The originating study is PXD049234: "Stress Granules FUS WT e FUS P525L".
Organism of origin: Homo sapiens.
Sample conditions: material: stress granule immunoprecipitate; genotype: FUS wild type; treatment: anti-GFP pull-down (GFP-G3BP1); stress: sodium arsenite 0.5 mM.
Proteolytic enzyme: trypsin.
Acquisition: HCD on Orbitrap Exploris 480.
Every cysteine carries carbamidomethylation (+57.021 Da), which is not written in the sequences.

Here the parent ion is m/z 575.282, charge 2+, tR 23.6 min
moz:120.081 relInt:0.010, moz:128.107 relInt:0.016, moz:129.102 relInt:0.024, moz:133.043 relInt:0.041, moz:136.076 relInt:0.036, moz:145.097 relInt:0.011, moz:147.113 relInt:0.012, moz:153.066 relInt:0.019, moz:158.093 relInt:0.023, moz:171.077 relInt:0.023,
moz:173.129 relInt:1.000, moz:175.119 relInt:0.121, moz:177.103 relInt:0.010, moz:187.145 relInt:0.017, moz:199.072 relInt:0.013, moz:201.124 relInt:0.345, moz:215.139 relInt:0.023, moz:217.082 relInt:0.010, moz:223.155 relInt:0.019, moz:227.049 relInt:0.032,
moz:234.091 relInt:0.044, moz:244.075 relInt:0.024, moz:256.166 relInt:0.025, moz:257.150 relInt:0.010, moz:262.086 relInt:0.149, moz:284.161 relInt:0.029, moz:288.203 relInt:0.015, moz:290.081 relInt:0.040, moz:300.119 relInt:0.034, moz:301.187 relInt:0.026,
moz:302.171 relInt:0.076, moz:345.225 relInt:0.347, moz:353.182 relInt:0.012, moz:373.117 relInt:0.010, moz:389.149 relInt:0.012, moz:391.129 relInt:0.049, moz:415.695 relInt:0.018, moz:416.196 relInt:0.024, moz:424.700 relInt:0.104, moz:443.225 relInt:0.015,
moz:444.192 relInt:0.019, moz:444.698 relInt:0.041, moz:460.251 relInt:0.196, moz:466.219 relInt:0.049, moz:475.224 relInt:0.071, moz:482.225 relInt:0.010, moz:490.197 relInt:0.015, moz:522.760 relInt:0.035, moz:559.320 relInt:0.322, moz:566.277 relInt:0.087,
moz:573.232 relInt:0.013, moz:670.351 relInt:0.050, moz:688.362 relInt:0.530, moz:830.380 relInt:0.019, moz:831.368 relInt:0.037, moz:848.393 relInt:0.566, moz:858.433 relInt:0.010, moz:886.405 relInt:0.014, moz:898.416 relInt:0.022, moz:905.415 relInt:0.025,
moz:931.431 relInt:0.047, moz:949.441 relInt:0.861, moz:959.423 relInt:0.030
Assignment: SLTCEVDGLR
ID confidence: 0.99
Modified residues: only the fixed ones
Formula: C46H80N14O18S
Calculated monoisotopic mass: 1148.5496 Da
Explained intensity: 91%
Cleavages seen: 8 of 9
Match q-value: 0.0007
From protein: Peripherin (PRPH, P41219)
Residues: 321-330
Protein's organism: Homo sapiens
Neutral mass: 1148.549 Da
Peptide ends: one end was not made by the enzyme
Residues the ladder does not order: S1-L2
Fragment annotation: 173.129 a2, 949.441 y8, 848.393 y7, 688.362 y6, 345.225 y3, 201.124 b2, 559.320 y5, 460.251 y4, 262.086 TC internal, 175.119 y1, 424.700 y7^2, 566.277 precursor-H2O^2, 302.171 b3, 475.224 y8^2, 670.351 y6-H2O, 466.219 y8-H2O^2, 391.129 TCE internal, 931.431 y8-H2O, 234.091 TC-CO internal, 133.043 immonium C(cam), 290.081 CE internal, 831.368 y7-NH3, 522.760 y9-H2O^2, 284.161 b3-H2O, 244.075 TC-H2O internal, 158.093 y1-NH3, 215.139 LT internal, 444.192 b4-H2O, 830.380 y7-H2O, 415.695 y7-H2O^2, 187.145 LT-CO internal, 288.203 y2, 443.225 y4-NH3, 490.197 TCEV internal, 573.232 b5-H2O, 389.149 CEV internal, 373.117 TCE-H2O internal